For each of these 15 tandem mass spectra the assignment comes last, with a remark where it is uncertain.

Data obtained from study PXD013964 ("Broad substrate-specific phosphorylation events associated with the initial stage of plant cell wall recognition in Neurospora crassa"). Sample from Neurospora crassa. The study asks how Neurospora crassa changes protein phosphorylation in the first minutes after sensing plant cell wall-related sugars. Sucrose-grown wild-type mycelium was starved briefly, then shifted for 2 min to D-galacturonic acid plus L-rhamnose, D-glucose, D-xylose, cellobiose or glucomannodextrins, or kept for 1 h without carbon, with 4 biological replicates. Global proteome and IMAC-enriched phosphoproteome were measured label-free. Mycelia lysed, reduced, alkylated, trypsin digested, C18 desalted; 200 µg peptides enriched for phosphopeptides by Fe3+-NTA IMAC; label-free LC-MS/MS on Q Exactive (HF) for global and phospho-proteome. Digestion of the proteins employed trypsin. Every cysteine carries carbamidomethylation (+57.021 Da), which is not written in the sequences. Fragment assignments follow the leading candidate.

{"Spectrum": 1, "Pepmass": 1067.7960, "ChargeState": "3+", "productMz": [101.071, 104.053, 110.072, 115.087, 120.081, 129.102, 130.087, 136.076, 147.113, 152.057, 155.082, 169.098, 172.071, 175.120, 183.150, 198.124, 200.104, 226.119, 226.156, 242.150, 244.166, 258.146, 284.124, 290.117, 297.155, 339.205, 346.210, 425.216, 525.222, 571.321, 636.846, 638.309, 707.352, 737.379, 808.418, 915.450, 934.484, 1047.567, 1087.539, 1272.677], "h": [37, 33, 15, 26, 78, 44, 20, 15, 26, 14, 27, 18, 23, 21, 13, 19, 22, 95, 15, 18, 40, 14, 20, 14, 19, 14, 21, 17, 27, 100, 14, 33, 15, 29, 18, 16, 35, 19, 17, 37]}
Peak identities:
- y1, 147.113
- y2, 244.166
- y7, 707.352
- y10, 934.484
- y11, 1047.567
- y13, 1272.677
- y13(2+), 636.846
- y1-H2O, 129.102
- y1-NH3, 130.087
- y2-H2O, 226.156
- internal TGM, 290.117
- internal APQ, 297.155
- internal PQL, 339.205
- imm(Q), 101.071
- imm(M), 104.053
- imm(F), 120.081
Putative IDs:
- S[+79.9663]DSDVADRNQGGSTGMEAAPQLGGLFAGGMPK (0.35)
- SDS[+79.9663]DVADRNQGGSTGMEAAPQLGGLFAGGMPK (0.15)
Precursor neutral mass: 3200.366 Da

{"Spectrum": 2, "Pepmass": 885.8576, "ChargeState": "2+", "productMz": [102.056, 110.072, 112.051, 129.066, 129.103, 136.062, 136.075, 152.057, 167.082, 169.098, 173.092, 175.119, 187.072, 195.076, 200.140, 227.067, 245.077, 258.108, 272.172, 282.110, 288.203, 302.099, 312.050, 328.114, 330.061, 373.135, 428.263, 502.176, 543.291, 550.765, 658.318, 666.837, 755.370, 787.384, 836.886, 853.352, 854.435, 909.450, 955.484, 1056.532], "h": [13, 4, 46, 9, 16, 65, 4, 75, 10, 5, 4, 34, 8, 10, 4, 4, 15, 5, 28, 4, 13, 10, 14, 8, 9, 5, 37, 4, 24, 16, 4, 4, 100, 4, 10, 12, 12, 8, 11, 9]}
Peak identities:
- y1, 175.119
- y2, 288.203
- y7, 853.352
- b2, 129.066
- b3, 258.108
- b4, 373.135
- b5, 502.176
- y4-H3PO4, 428.263
- y5-H3PO4, 543.291
- y6-H3PO4, 658.318
- y7-H3PO4, 755.370
- y8-H3PO4, 854.435
- y9-H3PO4, 955.484
- y10-H3PO4, 1056.532
- internal GE, 187.072
- internal ED-H2O, 227.067
- internal ED, 245.077
- internal GED, 302.099
- internal PDD, 328.114
- imm(E), 102.056
Putative IDs:
- AGEDEDTTVPDDAS[+79.9663]IR (0.99)
Protein match: Integral membrane protein (NCU00025, Q7RY80) | Precursor neutral mass: 1769.701 Da

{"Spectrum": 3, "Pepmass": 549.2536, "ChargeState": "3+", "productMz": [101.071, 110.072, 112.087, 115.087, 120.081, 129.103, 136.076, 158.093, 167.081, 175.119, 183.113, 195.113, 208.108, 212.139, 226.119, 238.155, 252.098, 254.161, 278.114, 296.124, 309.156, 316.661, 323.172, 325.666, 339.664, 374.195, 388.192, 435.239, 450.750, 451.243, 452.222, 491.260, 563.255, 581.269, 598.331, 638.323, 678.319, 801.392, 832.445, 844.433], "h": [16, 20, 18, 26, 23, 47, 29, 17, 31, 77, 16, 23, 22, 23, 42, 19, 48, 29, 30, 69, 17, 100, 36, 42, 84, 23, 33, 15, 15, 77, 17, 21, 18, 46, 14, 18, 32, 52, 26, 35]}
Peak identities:
- y1, 175.119
- y5, 598.331
- y7, 832.445
- y1-NH3, 158.093
- y2-H2O, 254.161
- a1, 101.071
- imm(H), 110.072
- imm(R-NH3), 112.087
- imm(F), 120.081
Putative IDs:
- QVS[+79.9663]GSFQPHTQPPR (0.45)
- QVSGS[+79.9663]FQPHTQPPR (0.15)
Precursor neutral mass: 1644.739 Da

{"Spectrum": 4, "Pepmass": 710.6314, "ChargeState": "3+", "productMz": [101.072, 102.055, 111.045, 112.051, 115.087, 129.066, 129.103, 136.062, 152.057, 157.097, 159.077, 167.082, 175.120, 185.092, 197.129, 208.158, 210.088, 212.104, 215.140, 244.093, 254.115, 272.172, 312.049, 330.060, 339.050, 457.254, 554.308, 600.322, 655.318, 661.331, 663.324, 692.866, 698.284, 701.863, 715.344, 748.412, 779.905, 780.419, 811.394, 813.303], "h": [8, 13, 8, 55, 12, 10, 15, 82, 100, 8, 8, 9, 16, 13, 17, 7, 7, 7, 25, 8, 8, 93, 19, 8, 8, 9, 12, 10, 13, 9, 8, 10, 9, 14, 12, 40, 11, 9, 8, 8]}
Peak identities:
- y1, 175.120
- y2, 272.172
- y6, 698.284
- y7, 813.303
- y7-H3PO4, 715.344
- a1, 102.055
- a2, 215.140
- imm(Q), 101.072
Putative IDs:
- EIENNCAGVTTQDGTST[+79.9663]PR (0.40)
- EIENNCAGVTTQDGTS[+79.9663]TPR (0.10)
- EIENNCAGVTTQDGT[+79.9663]STPR (0.10)
Precursor neutral mass: 2128.872 Da

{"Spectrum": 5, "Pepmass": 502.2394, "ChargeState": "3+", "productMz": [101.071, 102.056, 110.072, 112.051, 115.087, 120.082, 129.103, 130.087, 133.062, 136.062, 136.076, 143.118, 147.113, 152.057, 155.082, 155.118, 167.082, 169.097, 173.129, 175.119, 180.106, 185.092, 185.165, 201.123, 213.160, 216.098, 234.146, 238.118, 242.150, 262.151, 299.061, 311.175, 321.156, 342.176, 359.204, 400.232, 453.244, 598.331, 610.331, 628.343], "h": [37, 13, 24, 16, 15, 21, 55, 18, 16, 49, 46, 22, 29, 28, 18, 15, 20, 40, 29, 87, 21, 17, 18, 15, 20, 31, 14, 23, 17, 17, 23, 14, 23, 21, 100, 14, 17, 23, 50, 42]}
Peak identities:
- y1, 175.119
- y2, 262.151
- y3, 359.204
- y3(2+), 180.106
- b2, 201.123
- y3-NH3, 342.176
- y6-H3PO4, 628.343
- b3-H2O, 311.175
- a2, 173.129
- imm(Q), 101.071
- imm(Y), 136.076
Putative IDs:
- LSQYSTVS[+79.9663]SIPSR (0.60)
- LSQYSTVSS[+79.9663]IPSR (0.25)
Protein match: SH3 domain-containing protein (NCU03113, Q7SFY1) | Precursor neutral mass: 1503.696 Da

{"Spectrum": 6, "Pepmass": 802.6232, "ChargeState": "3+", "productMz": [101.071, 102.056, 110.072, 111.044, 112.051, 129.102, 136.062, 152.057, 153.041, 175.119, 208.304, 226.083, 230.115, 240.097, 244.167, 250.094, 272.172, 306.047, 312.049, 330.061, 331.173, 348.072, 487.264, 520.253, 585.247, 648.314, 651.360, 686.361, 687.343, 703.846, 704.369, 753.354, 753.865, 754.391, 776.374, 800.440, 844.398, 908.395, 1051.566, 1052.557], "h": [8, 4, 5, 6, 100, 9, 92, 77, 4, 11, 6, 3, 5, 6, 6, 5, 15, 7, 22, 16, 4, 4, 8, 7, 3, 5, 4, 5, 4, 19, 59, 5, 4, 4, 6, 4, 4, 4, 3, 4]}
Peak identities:
- y1, 175.119
- y5, 585.247
- b4, 520.253
- b5, 648.314
- b6, 776.374
- y3-H3PO4, 331.173
- y5-H3PO4, 487.264
- imm(Q), 101.071
- imm(E), 102.056
Putative IDs:
- RYAEQQGSDDEDES[+79.9663]MGVSS[+79.9663]R (0.30)
- RYAEQQGSDDEDES[+79.9663]MGVS[+79.9663]SR (0.25)
- RYAEQQGS[+79.9663]DDEDESMGVSS[+79.9663]R (0.20)
- RYAEQQGS[+79.9663]DDEDESMGVS[+79.9663]SR (0.15)
Protein match: Casein kinase II subunit beta-1 (ckb-1, Q8TG12) | Precursor neutral mass: 2404.848 Da

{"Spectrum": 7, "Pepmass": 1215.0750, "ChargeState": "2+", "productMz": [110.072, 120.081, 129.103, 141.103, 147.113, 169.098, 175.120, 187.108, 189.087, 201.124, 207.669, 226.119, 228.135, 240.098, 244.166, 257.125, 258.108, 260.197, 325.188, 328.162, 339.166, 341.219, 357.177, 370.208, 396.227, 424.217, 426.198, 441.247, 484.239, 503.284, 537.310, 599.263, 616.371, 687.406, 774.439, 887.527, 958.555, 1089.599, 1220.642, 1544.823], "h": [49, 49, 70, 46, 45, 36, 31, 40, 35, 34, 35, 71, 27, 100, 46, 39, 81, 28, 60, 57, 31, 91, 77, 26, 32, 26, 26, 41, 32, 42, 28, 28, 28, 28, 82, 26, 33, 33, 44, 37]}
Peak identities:
- y1, 147.113
- y2, 260.197
- y4, 503.284
- y5, 616.371
- y6, 687.406
- y7, 774.439
- y8, 887.527
- y9, 958.555
- y10, 1089.599
- y11, 1220.642
- y14, 1544.823
- b2, 189.087
- y1-H2O, 129.103
- b3-H3PO4, 258.108
- b4-H3PO4, 357.177
- internal PQV, 325.188
Putative IDs:
- STS[+79.9663]VSLDDPQVMMAISALNELK (0.50)
- STSVS[+79.9663]LDDPQVMMAISALNELK (0.40)
- S[+79.9663]TSVSLDDPQVMMAISALNELK (0.10)
Protein match: Transcription factor ccg-8 (ccg-8, Q01306) | Precursor neutral mass: 2428.135 Da

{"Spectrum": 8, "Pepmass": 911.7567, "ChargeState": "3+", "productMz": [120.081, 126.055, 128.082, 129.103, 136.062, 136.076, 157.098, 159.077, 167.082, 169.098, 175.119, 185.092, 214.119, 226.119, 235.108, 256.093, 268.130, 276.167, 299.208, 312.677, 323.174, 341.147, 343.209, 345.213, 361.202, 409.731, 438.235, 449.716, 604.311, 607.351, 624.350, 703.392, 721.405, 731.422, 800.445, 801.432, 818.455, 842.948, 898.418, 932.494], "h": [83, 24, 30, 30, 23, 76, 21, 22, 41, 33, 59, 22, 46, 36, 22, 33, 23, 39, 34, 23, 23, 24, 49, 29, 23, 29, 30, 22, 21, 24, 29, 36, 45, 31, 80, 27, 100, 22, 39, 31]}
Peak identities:
- y1, 175.119
- y3, 343.209
- y6, 624.350
- y6(2+), 312.677
- y7, 721.405
- y7(2+), 361.202
- y8, 818.455
- y8(2+), 409.731
- y9, 932.494
- y7-H2O, 703.392
- y8-H2O, 800.445
- y8-NH3, 801.432
- y17-H3PO4(2+), 842.948
- b3-H2O, 256.093
- internal PS-CO, 157.098
- internal SA, 159.077
- internal PS-H2O, 167.082
- internal AP, 169.098
- internal PS, 185.092
- internal VN, 214.119
- internal SF, 235.108
- internal PPTAA, 438.235
- imm(F), 120.081
Putative IDs:
- DSASSFTAPSPPTAAS[+79.9663]FVNPPPPSPAR (0.60)
- DSASSFTAPS[+79.9663]PPTAASFVNPPPPSPAR (0.10)
- DSASSFTAPSPPT[+79.9663]AASFVNPPPPSPAR (0.05)
Precursor neutral mass: 2732.248 Da

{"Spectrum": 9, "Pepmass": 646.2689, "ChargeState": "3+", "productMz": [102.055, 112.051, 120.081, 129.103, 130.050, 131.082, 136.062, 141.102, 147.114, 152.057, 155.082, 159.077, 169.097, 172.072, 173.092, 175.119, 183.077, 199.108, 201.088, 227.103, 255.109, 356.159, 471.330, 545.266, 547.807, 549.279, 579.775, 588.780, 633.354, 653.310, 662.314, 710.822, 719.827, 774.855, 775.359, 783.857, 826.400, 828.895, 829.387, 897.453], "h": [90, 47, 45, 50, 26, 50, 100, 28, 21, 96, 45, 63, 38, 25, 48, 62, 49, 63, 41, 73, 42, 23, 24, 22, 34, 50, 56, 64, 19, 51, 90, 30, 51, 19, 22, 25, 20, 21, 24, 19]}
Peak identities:
- y1, 175.119
- y4, 549.279
- b2, 159.077
- y10-H3PO4(2+), 545.266
- y11-H3PO4(2+), 588.780
- y12-H3PO4(2+), 662.314
- y13-H3PO4(2+), 719.827
- y15-H3PO4(2+), 783.857
- b3-H2O, 255.109
- a2, 131.082
- imm(F), 120.081
Putative IDs:
- TGNGADFSS[+79.9663]NSGGRPYNR (0.50)
- TGNGADFSSNS[+79.9663]GGRPYNR (0.35)
- TGNGADFS[+79.9663]SNSGGRPYNR (0.05)
Protein match: KH domain RNA-binding protein (NCU06251, U9W326) | Precursor neutral mass: 1935.785 Da

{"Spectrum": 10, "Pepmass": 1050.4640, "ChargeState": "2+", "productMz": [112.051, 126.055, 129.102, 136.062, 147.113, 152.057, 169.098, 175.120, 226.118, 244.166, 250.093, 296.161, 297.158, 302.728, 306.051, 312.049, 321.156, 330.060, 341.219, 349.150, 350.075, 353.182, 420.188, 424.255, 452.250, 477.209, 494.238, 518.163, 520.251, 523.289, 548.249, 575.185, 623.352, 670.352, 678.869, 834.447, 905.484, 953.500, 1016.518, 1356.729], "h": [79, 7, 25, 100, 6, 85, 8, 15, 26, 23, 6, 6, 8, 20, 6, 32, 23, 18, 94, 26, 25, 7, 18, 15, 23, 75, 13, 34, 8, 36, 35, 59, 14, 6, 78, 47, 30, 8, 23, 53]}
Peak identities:
- y1, 147.113
- y2, 244.166
- y3, 341.219
- y6, 623.352
- y8, 834.447
- y9, 905.484
- y14, 1356.729
- y14(2+), 678.869
- y1-H2O, 129.102
- y4-NH3, 452.250
- y14-NH3(2+), 670.352
- b3-H3PO4, 350.075
- b5-H3PO4, 518.163
- b6-H3PO4, 575.185
- internal PA, 169.098
- internal PQ, 226.118
- internal PPT, 296.161
- internal PAGA, 297.158
- internal PPTG, 353.182
- internal PNGPQ, 494.238
- internal PPTGVA, 523.289
Putative IDs:
- [+42.0106]-S[+79.9663]AS[+79.9663]PAGAPPTGVAPNGPQPPK (0.99)
Protein match: Uncharacterized protein (NCU04363, Q7RWR7) | Precursor neutral mass: 2098.913 Da

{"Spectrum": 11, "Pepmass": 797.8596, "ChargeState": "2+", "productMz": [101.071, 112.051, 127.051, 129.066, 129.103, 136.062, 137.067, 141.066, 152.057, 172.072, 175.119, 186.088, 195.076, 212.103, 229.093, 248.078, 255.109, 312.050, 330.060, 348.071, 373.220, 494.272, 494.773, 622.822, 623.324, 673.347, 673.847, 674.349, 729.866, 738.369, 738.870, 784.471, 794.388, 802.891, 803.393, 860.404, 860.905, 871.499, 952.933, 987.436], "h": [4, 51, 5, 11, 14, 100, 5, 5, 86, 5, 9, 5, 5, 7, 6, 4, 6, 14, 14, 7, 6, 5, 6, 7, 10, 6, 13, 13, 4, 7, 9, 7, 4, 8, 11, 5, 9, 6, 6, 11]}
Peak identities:
- y8, 784.471
- y9, 871.499
- y1-H2O, 129.103
- imm(Q), 101.071
Putative IDs:
- [+42.0106]-S[+79.9663]TPNSDSPAAQAAKK (0.35)
- [+42.0106]-ST[+79.9663]PNSDSPAAQAAKK (0.15)
- [+42.0106]-STPNS[+79.9663]DSPAAQAAKK (0.10)
Precursor neutral mass: 1593.705 Da

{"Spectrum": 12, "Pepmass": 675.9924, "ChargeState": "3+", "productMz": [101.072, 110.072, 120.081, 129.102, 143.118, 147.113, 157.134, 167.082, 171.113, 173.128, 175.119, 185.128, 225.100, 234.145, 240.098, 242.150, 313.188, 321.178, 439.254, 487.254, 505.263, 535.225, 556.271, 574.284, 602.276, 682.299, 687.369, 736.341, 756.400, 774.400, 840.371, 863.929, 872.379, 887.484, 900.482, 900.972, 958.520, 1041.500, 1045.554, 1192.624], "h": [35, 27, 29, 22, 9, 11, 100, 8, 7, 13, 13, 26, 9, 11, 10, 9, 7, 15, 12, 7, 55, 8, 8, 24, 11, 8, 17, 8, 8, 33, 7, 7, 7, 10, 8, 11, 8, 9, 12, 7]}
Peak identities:
- y1, 147.113
- y2, 234.145
- y3, 321.178
- y5, 505.263
- y8, 872.379
- b2, 185.128
- b3, 313.188
- y1-H2O, 129.102
- y5-H2O, 487.254
- y6-H3PO4, 574.284
- y7-H3PO4, 687.369
- y8-H3PO4, 774.400
- y9-H3PO4, 887.484
- y10-H3PO4, 958.520
- y11-H3PO4, 1045.554
- y12-H3PO4, 1192.624
- a2, 157.134
- internal SH, 225.100
- internal LQ, 242.150
- imm(Q), 101.072
- imm(H), 110.072
- imm(F), 120.081
Putative IDs:
- ALQQASHFSALSIS[+79.9663]PSSSK (0.98)
Protein match: GANP domain-containing protein (NCU06594, Q7S9S1) | Precursor neutral mass: 2024.955 Da

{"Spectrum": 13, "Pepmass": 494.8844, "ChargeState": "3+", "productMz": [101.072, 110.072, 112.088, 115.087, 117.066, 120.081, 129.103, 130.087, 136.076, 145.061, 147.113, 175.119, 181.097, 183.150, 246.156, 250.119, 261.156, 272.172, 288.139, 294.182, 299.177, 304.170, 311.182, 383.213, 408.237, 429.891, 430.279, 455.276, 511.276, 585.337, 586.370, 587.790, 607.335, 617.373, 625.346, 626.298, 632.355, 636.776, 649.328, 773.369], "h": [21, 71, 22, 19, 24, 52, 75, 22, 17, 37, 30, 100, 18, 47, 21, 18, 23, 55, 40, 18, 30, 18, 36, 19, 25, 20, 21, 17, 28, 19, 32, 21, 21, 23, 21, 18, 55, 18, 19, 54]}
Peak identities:
- y1, 175.119
- y2, 246.156
- y3, 383.213
- y4, 511.276
- y5, 626.298
- y6, 773.369
- b2, 145.061
- a2, 117.066
- imm(Q), 101.072
- imm(H), 110.072
- imm(R-NH3), 112.088
- imm(F), 120.081
Putative IDs:
- SGSST[+79.9663]PIFDQHAR (0.55)
- SGSS[+79.9663]TPIFDQHAR (0.30)
- SGS[+79.9663]STPIFDQHAR (0.15)
Protein match: NACHT domain-containing protein (NCU08565, Q7SB29) | Precursor neutral mass: 1481.631 Da

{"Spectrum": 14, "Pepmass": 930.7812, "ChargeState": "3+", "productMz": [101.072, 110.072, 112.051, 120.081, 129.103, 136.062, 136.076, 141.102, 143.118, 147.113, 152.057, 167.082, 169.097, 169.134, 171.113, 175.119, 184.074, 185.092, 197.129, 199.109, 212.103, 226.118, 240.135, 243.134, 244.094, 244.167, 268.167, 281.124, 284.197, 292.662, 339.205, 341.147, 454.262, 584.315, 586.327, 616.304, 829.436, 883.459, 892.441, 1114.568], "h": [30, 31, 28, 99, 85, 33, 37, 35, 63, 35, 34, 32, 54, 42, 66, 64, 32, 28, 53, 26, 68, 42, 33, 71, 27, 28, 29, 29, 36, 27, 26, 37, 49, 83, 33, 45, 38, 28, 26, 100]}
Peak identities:
- y1, 147.113
- y6, 829.436
- y9, 1114.568
- b2, 171.113
- b3, 284.197
- y1-H2O, 129.103
- y16-H3PO4(2+), 892.441
- a2, 143.118
Putative IDs:
- GIIEVSVPNS[+79.9663]PTTSVDPTSPEWNRK (0.50)
- GIIEVSVPNSPTTS[+79.9663]VDPTSPEWNRK (0.20)
- GIIEVSVPNSPTT[+79.9663]SVDPTSPEWNRK (0.05)
- GIIEVSVPNSPT[+79.9663]TSVDPTSPEWNRK (0.05)
Protein match: Uncharacterized protein (NCU09032, Q7S2U3) | Precursor neutral mass: 2789.322 Da

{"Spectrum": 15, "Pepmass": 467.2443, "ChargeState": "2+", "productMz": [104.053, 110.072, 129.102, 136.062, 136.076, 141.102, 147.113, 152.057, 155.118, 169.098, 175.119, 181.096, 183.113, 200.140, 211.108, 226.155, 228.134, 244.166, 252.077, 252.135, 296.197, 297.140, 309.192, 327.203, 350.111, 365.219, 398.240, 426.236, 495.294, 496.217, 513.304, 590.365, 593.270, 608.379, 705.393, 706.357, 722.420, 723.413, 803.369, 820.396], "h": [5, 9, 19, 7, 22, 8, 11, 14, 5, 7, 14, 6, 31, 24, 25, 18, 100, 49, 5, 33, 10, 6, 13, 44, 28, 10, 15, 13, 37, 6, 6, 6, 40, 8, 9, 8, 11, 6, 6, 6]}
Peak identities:
- y1, 147.113
- y2, 244.166
- y4, 496.217
- y5, 593.270
- y5(2+), 297.140
- y6, 706.357
- y7, 820.396
- b2, 228.134
- y1-H2O, 129.102
- y2-H2O, 226.155
- y3-H3PO4, 327.203
- y4-H3PO4, 398.240
- y5-H3PO4, 495.294
- y6-H3PO4, 608.379
- y7-H3PO4, 722.420
- y7-NH3, 803.369
- b2-NH3, 211.108
- a2, 200.140
- internal PA-CO, 141.102
- internal PA, 169.098
- internal PAT[+79.9663], 350.111
Putative IDs:
- INLPAT[+79.9663]PK (0.99)
Protein match: non-specific serine/threonine protein kinase (mus-59, Q7SCY3) | Precursor neutral mass: 932.474 Da